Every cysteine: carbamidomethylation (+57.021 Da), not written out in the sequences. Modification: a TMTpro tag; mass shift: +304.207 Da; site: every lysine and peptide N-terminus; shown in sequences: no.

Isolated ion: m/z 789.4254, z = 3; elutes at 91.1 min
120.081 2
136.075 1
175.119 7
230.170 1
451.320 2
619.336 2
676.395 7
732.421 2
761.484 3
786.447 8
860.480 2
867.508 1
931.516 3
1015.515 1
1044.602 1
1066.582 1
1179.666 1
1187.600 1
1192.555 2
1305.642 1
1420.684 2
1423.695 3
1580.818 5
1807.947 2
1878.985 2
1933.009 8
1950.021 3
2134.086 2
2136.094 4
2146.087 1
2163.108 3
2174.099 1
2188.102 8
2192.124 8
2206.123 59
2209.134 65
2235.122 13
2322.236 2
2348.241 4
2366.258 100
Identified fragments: -
Peptide: unassigned
Neutral mass: 2365.254 Da

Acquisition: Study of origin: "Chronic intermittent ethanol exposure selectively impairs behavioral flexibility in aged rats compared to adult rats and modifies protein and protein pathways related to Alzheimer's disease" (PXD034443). Sample organism: Rattus norvegicus. Sample details: material: hippocampus; time: aged (70 weeks old at start); tmt mix: ethanol gavage and water gavage rats; fraction: 24. Digestion enzyme: trypsin. Measured on Q Exactive HF.